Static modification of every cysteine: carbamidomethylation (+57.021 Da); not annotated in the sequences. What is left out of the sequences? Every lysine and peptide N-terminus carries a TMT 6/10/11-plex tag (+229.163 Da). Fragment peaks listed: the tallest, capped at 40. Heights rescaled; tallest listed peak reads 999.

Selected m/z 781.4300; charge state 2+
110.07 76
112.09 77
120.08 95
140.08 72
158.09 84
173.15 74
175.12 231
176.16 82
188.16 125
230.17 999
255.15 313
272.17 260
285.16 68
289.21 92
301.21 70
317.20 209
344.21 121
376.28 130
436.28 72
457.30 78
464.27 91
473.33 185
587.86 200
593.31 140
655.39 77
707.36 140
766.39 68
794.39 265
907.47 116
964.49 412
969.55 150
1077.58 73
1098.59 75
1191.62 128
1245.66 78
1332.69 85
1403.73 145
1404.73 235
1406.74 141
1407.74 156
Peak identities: 175.12: y1+ +R | 272.17: y2+ +P | 655.39: y6+ | 969.55: y9+ +NSL | 1098.59: y10+ +E | 1245.66: y11+ +F | 317.20: b1+ +S | 464.27: b2+ +F | 593.31: b3+ +E | 707.36: b4+ +N | 794.39: b5+ +S | 907.47: b6+ +L | 964.49: b7+ +G | 1077.58: b8+ +I | 1191.62: b9+ +N | 158.09: y1-NH3+ | 255.15: y2-NH3+ | 289.21: a1+ | 436.28: a2+ | 766.39: a5+ | 285.16: internal-GIN | 112.09: immonium R-NH3 | 120.08: immonium F | 230.17: tag ion
First choice: SFENSLGINVPR (0.99)
Molecular formula: C66[13C]4H113N18[15N]O21
Precursor mass error: -0.5 ppm
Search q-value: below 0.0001
From protein: UTP--glucose-1-phosphate uridylyltransferase (Ugp2, Q91ZJ5)
Location: 378-389
Order not shown by the fragments: none

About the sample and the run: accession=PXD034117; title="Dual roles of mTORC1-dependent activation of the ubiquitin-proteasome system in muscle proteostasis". This sample is of Mus musculus origin. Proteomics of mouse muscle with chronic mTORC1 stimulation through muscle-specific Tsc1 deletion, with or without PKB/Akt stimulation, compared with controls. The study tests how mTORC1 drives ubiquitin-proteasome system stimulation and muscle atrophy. Sample conditions: material: skeletal muscle. The digest was prepared with trypsin. Run on Q Exactive HF.